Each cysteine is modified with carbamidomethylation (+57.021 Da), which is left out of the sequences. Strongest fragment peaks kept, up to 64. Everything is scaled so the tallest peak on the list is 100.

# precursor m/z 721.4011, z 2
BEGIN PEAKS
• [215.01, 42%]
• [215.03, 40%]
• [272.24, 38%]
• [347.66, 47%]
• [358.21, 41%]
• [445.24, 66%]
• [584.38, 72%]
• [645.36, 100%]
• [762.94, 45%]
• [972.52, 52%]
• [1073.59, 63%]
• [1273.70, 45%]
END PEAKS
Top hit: APSLTDLVK[Lactyl]SGPGK (tentative)
Observed mass: 1440.788 Da
What each peak is:
BEGIN PEAKS
• [215.01, 42%] = n/a
• [215.03, 40%] = n/a
• [272.24, 38%] = n/a
• [347.66, 47%] = n/a
• [358.21, 41%] = y4
• [445.24, 66%] = y5
• [584.38, 72%] = n/a
• [645.36, 100%] = y6
• [762.94, 45%] = n/a
• [972.52, 52%] = y9
• [1073.59, 63%] = y10
• [1273.70, 45%] = y12
END PEAKS

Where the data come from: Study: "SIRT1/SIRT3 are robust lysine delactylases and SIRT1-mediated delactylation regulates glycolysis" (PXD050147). Organism(s): Homo sapiens. Conditions of this sample: strain: HepG2; material: cells; health: hepatoblastoma; genotype: wild type; extract: lysine lactylation peptide enrichment (pan anti-Kla). enzyme=trypsin. Acquisition: HCD on Q Exactive HF.